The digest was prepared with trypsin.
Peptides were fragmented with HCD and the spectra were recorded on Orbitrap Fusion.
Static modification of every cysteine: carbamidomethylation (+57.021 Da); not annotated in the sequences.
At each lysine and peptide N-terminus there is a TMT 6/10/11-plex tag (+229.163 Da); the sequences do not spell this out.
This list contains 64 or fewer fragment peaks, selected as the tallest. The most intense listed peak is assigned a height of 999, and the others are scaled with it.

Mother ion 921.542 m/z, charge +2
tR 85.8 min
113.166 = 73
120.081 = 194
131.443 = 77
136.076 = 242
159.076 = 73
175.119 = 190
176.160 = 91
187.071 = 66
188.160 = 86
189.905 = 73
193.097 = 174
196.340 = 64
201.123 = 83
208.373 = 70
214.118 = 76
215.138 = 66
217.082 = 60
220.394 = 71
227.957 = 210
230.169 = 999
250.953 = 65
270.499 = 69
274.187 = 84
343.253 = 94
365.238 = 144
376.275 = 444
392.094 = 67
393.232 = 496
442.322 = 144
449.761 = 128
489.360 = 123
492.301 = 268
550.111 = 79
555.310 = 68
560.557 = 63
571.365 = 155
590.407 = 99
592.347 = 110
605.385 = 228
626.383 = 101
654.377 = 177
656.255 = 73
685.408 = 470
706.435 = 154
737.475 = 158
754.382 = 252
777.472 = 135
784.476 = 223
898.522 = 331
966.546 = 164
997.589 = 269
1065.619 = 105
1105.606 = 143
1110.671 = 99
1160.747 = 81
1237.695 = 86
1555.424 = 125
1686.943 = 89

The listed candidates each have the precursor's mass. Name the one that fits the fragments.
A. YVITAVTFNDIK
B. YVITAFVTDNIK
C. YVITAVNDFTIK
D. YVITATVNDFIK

The answer is C. The b and y ion matches total 10 for A, 9 for B, 13 for C and 9 for D.

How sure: 0.99
Assignments: 376.275 -> y1, 489.360 -> y2, 590.407 -> y3, 737.475 -> y4, 966.546 -> y6, 1065.619 -> y7, 1237.695 -> y9, 393.232 -> b1, 492.301 -> b2, 605.385 -> b3, 706.435 -> b4, 777.472 -> b5, 1105.606 -> b8, 365.238 -> a1, 120.081 -> imm. F, 136.076 -> imm. Y, 230.169 -> tag ion